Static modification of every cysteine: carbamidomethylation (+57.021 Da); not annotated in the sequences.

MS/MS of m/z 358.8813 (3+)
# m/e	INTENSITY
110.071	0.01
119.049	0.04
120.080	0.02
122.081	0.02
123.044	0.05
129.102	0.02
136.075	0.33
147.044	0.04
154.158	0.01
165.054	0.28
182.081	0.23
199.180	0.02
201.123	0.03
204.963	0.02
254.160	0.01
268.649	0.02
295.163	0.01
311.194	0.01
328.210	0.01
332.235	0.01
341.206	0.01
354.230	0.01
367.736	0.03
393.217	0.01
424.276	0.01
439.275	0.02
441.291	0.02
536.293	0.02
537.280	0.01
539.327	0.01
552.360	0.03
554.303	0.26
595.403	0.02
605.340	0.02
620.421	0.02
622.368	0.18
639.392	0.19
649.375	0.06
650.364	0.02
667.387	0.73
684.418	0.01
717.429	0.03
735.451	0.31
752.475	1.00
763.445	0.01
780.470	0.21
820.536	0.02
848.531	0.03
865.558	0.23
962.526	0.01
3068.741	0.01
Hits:
* LPRGKDLIY, 99%
Modified residues: none | Chemical formula: C50H83N13O13 | Theoretical neutral mass: 1073.6233 Da | Mass error: -1.2 ppm | Intensity explained: 65% | Bonds covered: 4 of 8 | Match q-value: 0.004 | Source protein: F-box/LRR-repeat protein 5 (FBXL5, Q9UKA1) | Position in protein: 578-586 | Observed mass: 1073.622 Da | Order not shown by the fragments: L1-K5
Fragment matches:
| m/z | ion |
|---|---|
| 752.475 | a7 |
| 667.387 | b6 |
| 136.075 | Imm-Y |
| 554.303 | PRGKD internal |
| 182.081 | y1 |
| 780.470 | b7 |
| 639.392 | a6 |
| 649.375 | b6-H2O |
| 552.360 | b5 |
| 439.275 | PRGK internal |
| 650.364 | b6-NH3 |
| 295.163 | y2 |
| 763.445 | b7-NH3 |

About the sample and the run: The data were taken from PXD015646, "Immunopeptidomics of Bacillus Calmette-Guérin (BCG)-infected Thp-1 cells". Recorded for this sample: organism: Homo sapiens infected with Mycobacterium bovis BCG; strain: THP-1; material: macrophage-like cells (PMA-differentiated); treatment: infection with BCG-GFP; extract: HLA class I-bound peptides (W6/32 immunoprecipitation); fraction: pooled odd HPLC fractions. Protease digestion: not performed. Tandem mass spectra were obtained on Orbitrap Fusion Lumos.